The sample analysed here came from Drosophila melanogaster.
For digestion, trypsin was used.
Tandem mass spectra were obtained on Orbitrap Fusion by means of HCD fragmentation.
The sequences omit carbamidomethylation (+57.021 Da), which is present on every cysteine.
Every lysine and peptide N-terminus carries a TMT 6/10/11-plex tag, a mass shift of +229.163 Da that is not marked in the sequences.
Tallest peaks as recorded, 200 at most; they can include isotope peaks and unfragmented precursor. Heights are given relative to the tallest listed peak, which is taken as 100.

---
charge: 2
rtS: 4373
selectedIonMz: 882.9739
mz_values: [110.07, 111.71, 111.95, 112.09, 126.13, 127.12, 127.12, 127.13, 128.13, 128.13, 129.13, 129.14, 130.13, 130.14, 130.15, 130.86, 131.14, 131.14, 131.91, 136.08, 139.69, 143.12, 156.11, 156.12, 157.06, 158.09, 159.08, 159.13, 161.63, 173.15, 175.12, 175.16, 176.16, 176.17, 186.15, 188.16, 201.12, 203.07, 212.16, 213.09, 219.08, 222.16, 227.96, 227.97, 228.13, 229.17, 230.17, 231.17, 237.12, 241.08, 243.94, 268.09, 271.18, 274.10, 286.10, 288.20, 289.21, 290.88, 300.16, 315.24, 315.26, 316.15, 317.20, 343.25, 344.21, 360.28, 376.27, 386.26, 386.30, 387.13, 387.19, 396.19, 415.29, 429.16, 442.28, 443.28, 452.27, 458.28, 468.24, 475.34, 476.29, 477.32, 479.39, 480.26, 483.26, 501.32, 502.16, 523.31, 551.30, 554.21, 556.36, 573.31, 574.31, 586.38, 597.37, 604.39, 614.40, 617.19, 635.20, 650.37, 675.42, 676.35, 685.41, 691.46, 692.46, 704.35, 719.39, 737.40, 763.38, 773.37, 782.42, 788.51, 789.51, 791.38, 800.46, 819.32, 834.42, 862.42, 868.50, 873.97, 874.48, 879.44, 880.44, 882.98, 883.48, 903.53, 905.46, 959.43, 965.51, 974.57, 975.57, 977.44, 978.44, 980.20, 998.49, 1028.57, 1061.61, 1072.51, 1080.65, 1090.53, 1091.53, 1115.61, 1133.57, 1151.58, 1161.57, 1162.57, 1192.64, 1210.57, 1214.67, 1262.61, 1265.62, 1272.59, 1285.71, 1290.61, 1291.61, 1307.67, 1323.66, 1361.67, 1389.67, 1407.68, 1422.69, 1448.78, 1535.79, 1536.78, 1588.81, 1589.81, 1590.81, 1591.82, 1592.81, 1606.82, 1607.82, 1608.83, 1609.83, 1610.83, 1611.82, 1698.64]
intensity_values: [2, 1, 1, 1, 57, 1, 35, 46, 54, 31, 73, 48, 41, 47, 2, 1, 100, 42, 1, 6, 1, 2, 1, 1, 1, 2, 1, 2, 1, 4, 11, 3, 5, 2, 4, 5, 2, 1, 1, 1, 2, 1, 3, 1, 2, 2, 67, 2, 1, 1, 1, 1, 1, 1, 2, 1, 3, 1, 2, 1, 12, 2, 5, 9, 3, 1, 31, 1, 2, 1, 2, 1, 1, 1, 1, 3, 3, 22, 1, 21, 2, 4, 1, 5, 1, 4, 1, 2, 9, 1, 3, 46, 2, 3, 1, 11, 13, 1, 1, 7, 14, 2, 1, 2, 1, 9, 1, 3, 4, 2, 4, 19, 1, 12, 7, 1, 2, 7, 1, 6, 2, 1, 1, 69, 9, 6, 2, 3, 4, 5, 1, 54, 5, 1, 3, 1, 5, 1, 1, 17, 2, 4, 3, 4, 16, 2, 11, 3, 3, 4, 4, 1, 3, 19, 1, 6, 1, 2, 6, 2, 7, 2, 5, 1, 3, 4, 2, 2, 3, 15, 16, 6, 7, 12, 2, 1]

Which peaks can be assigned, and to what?
376.27 y1+, 475.34 y2+, 604.39 y3+, 675.42 y4+, 788.51 y5+, 903.53 y6+, 452.27 y6++, 974.57 y7+, 1061.61 y8+, 1192.64 y9+, 1307.67 y10+, 1422.69 y11+, 343.25 b1+, 458.28 b2+, 573.31 b3+, 704.35 b4+, 791.38 b5+, 862.42 b6+, 977.44 b7+, 1090.53 b8+, 1161.57 b9+, 1290.61 b10+, 1389.67 b11+, 586.38 y3-H2O+, 773.37 b5-H2O+, 959.43 b7-H2O+, 1072.51 b8-H2O+, 1272.59 b10-H2O+, 315.26 a1+, 676.35 a4+, 763.38 a5+, 834.42 a6+, 1133.57 a9+, 1262.61 a10+, 1361.67 a11+, 873.97 prec-H2O++, 882.98 prec++, 159.08 int SA, 219.08 int MS, 274.10 int SAD, 300.16 int ADL, 387.19 int SADL, 230.17 intact tag, 126.13 reporter ion, 127.12 reporter ion, 127.12 reporter ion, 127.13 reporter ion, 128.13 reporter ion, 128.13 reporter ion, 129.13 reporter ion, 129.14 reporter ion, 130.13 reporter ion, 130.14 reporter ion, 130.15 reporter ion, 131.14 reporter ion, 131.14 reporter ion, 231.17 intact tag 13C, 574.31 b3+ 13C, 789.51 y5+ 13C, 874.48 prec-H2O++ 13C, 883.48 prec++ 13C, 975.57 y7+ 13C, 978.44 b7+ 13C, 1091.53 b8+ 13C, 1162.57 b9+ 13C, 1291.61 b10+ 13C

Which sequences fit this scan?
LDDMSADLAEVK
Confidence: 0.99
Other candidates: none close

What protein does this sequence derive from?
ATP-binding cassette sub-family F member 2 (Dmel\CG9281, Q9VXR5), residues 186 to 197.

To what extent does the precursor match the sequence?
The calculated m/z is 882.9763, so the error is -2.7 ppm.

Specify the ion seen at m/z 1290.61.
That peak, m/z 1290.61, is b10+: the first 10 residues (LDDMSADLAE), charge 1+.

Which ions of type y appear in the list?
y1, y2, y3, y4, y5, y6, y7, y8, y9, y10 and y11.